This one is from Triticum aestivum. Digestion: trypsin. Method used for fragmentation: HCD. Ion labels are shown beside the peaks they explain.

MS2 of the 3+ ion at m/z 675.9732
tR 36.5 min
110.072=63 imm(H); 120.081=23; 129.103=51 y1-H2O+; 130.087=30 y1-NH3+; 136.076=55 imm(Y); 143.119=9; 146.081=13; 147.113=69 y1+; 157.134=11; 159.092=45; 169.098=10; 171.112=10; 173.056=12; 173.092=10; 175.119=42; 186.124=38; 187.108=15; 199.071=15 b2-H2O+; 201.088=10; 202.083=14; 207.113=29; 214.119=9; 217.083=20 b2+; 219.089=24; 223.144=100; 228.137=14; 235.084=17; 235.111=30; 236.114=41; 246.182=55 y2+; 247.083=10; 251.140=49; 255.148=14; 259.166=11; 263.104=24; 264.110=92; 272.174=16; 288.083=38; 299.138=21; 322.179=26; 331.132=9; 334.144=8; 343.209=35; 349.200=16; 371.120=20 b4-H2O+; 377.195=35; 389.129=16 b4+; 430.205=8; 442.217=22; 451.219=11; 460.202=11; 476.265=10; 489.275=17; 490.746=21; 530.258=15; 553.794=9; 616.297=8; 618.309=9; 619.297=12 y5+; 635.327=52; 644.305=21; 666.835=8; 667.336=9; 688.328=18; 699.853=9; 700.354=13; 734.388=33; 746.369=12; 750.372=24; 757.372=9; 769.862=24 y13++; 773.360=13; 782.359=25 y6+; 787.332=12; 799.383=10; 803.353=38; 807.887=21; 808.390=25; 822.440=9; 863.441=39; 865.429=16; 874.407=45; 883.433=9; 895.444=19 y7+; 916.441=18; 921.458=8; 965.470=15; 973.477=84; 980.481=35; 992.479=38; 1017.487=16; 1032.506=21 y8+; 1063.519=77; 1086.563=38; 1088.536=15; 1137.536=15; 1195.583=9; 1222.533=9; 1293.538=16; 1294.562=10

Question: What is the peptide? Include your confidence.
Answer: {"TN(+0.98)GDVAANSYHLYEEDVK": 0.98}